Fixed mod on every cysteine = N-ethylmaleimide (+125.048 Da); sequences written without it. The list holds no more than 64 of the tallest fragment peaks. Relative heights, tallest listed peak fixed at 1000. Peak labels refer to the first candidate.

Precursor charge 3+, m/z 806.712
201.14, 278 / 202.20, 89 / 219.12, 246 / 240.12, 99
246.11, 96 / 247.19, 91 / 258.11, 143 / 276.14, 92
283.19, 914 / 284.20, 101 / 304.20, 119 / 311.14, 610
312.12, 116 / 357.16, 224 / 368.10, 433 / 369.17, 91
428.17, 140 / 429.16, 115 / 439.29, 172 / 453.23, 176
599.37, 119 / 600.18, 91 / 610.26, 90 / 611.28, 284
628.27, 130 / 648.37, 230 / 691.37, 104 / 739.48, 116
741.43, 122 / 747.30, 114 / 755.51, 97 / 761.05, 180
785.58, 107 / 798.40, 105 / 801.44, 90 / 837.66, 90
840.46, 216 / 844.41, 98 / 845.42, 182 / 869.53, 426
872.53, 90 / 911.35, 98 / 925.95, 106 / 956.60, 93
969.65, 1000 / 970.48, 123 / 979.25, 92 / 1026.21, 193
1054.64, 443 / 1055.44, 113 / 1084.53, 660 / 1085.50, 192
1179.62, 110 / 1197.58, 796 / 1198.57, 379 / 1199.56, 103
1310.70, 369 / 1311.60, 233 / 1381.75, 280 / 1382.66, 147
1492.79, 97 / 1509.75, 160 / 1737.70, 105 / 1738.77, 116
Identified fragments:
y_2	276.14
y_3	439.29
y_5	611.28
y_6	739.48
y_7	840.46
y_9	1084.53
y_10	1197.58
y_10^2	599.37
y_11	1310.70
y_12	1381.75
y_12^2	691.37
y_13	1509.75
y_13^2	755.51
y_14	1737.70
y_14^2	869.53
y_15^2	925.95
y_16^2	969.65
y_17^2	1026.21
y_18^2	1054.64
b_2	311.14
b_3	368.10
y_2-H2O	258.11
y_10-H2O	1179.62
y_13-NH3	1492.79
a_2	283.19
a_4	453.23
b_3 13C	369.17
y_9 13C	1085.50
y_10 13C	1198.57
y_11 13C	1311.60
y_12 13C	1382.66
y_14 13C	1738.77
Candidate: M[Oxidation]YGISLCQAILDETKGDYEK (confidence 0.99)
Explained intensity: 70% | Cleavages seen: 15 of 19 | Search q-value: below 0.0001 | From protein: Annexin A1 (ANXA1, P04083) | Residues: 318-337 | Species: Homo sapiens

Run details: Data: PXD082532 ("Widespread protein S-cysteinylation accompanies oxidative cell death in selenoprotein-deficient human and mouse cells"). Species listed for the study: Homo sapiens and Mus musculus. Conditions of this sample: extract: in-gel tryptic digest. The sample was digested using trypsin. Tandem mass spectra were obtained on Orbitrap Fusion Lumos by means of HCD fragmentation. Fragment masses are of low resolution, good to about 0.5 m/z.